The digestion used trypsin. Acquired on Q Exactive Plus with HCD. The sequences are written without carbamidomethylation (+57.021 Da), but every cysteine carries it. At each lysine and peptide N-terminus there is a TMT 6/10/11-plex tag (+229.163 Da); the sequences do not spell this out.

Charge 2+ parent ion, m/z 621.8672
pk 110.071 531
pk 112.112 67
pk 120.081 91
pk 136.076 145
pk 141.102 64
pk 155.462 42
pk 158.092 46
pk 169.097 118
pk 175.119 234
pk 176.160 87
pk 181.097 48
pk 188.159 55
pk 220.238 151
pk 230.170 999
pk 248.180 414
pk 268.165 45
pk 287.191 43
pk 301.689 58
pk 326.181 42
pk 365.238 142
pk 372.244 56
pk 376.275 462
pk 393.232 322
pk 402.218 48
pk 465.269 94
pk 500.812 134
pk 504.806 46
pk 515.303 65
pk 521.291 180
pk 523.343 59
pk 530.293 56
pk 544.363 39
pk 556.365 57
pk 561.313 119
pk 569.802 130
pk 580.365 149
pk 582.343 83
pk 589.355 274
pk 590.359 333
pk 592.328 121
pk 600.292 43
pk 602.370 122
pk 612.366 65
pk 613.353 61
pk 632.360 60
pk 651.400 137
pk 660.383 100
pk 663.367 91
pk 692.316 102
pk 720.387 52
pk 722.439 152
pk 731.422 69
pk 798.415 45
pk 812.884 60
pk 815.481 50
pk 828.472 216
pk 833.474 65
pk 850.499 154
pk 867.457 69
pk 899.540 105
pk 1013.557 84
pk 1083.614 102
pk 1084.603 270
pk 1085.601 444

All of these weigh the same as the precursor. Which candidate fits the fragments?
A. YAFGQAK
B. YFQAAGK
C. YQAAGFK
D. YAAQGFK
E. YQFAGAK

Answer: C

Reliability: 0.99
Peak annotations: F immonium (120.081) | Y immonium (136.076) | intact tag (230.170) | a1 (365.238) | y1 (376.275) | b1 (393.232) | b2 (521.291) | y2 (523.343) | y3 (580.365) | b3 (592.328) | prec-NH3²⁺ (613.353) | y4 (651.400) | b4 (663.367) | b5 (720.387) | y5 (722.439) | y6-NH3 (833.474) | y6 (850.499) | b6 (867.457)